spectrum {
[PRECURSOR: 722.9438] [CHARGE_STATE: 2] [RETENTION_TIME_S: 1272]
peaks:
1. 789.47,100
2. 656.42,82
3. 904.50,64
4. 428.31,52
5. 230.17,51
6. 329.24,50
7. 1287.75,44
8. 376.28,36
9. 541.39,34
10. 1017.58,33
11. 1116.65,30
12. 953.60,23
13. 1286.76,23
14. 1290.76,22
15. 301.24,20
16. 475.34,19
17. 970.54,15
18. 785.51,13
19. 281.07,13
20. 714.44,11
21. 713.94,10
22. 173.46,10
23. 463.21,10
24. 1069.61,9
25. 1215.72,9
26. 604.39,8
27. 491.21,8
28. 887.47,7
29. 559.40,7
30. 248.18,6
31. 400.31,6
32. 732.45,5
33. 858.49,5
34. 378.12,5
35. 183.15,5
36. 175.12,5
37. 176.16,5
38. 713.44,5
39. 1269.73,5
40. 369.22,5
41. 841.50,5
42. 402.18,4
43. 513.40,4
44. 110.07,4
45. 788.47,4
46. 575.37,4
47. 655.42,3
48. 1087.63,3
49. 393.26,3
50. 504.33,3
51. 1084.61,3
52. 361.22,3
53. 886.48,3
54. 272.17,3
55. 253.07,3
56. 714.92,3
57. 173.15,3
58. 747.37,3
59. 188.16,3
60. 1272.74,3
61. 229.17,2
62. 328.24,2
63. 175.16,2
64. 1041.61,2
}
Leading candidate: [TMT6plex]-VVLGDQDLK[TMT6plex]
Estimated confidence: possible, 55%
Also possible: [TMT6plex]-VVLDGQDLK[TMT6plex], possible, 45%
The peaks leave doubt about the order of one residue pair.
Neutral mass: 1443.873 Da
Ions assigned for the leading candidate:
mz,ion
230.17,cleaved tag
301.24,a1
329.24,b1
376.28,y1
400.31,a2
428.31,b2
513.40,a3
541.39,b3
604.39,y3
713.44,b5
713.94,precursor-H2O++
714.44,precursor-H2O++ isotope
732.45,y4
841.50,b6
886.48,y6-H2O
887.47,y6-NH3
904.50,y6
1017.58,y7
1041.61,a8
1069.61,b8
1116.65,y8

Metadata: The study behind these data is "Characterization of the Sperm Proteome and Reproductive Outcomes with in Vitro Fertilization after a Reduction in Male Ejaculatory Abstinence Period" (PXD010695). Sample origin: Homo sapiens. Recorded for this sample: material: sperm from semen; clinical group: normal. The enzyme used for digestion was trypsin. Note that the data were acquired on Orbitrap Fusion with HCD fragmentation.